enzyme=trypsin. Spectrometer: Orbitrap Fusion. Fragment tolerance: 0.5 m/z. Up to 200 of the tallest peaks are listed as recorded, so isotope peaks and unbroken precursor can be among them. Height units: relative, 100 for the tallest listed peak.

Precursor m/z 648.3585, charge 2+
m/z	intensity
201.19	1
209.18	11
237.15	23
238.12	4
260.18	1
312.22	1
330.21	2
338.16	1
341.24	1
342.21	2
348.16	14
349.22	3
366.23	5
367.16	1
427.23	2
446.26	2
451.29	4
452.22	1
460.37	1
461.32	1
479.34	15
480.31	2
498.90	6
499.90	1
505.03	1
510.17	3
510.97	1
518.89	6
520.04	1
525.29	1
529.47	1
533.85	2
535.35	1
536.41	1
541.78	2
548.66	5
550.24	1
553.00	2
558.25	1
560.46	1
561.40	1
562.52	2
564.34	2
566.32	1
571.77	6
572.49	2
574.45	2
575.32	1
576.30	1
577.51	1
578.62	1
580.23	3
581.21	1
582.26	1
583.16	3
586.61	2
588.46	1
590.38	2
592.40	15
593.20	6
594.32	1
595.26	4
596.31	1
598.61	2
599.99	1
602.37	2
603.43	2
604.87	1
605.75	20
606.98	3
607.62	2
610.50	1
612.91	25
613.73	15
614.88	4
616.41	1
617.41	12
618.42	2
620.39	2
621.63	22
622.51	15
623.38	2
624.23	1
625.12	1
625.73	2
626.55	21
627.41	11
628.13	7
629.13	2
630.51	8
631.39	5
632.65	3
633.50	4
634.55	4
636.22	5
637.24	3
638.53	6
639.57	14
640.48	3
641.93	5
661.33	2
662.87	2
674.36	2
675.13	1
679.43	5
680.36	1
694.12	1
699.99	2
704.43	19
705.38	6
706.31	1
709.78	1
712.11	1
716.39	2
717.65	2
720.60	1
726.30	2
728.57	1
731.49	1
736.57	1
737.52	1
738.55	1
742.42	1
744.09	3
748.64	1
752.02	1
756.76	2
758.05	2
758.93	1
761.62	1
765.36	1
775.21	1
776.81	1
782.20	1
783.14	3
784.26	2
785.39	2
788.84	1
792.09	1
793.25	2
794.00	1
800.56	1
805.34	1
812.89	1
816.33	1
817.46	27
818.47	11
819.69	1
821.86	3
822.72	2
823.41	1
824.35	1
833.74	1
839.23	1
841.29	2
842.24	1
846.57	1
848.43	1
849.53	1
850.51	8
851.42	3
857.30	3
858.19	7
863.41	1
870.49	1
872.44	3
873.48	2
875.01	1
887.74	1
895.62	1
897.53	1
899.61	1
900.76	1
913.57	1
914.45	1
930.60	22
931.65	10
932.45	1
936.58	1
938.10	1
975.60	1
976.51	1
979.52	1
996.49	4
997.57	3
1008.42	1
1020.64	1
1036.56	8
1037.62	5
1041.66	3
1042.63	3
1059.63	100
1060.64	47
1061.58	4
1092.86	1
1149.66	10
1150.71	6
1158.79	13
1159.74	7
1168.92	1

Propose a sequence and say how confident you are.
HVEIISGNWIK (0.99)

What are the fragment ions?
209.18 a2 | 237.15 b2 | 348.16 b3-H2O | 366.23 b3 | 367.16 b3 iso1 | 451.29 a4 | 479.34 b4 | 480.31 b4 iso1 | 592.40 b5 | 593.20 b5 iso1 | 617.41 y5 | 618.42 y5 iso1 | 639.57 precursor-H2O^2 | 679.43 b6 | 680.36 b6 iso1 | 704.43 y6 | 705.38 y6 iso1 | 817.46 y7 | 818.47 y7 iso1 | 850.51 b8 | 851.42 b8 iso1 | 930.60 y8 | 931.65 y8 iso1 | 1036.56 b9 | 1037.62 b9 iso1 | 1041.66 y9-H2O | 1059.63 y9 | 1060.64 y9 iso1 | 1149.66 b10 | 1150.71 b10 iso1 | 1158.79 y10 | 1159.74 y10 iso1

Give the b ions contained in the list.
b2, b3, b4, b5, b6, b8, b9 and b10.

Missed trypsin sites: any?
No missed sites.

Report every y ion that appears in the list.
y5, y6, y7, y8, y9 and y10.

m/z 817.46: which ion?
mz=817.46; ion=y7; description=the last 7 residues (ISGNWIK), charge 1+